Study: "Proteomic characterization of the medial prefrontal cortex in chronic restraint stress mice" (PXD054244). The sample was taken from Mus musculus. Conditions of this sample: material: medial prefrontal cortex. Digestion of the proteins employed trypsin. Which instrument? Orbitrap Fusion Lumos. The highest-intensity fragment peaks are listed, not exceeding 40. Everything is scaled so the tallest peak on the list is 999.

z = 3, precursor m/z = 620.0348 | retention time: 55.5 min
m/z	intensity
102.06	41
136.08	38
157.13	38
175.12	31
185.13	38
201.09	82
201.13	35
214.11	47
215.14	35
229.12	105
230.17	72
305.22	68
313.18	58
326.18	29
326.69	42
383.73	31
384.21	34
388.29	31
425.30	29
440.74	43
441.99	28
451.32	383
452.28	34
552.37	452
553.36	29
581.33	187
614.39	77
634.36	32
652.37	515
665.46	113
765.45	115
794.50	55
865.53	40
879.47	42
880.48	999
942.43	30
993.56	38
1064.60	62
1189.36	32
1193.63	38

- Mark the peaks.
  * 451.32 = y1+ +K(+304.21)
* 552.37 = y2+ +T
* 665.46 = y3+ +L
* 794.50 = y4+ +E
* 865.53 = y5+ +A
* 452.28 = b1+ +(+304.21)-F
* 581.33 = b2+ +E
* 652.37 = b3+ +A
* 765.45 = b4+ +L
* 880.48 = b5+ +D
* 993.56 = b6+ +L
* 1064.60 = b7+ +A
* 1193.63 = b8+ +E
* 634.36 = b3-H2O+
* 157.13 = int AL-CO
* 185.13 = int AL
* 201.09 = int EA
* 201.13 = int LD-CO
* 215.14 = int LT
* 229.12 = int LD
* 102.06 = imm E
* 305.22 = tag ion

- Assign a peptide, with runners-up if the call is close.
  (+304.21)-FEALDLAELTK(+304.21)
Probability correct: 0.99
Could also be: nothing close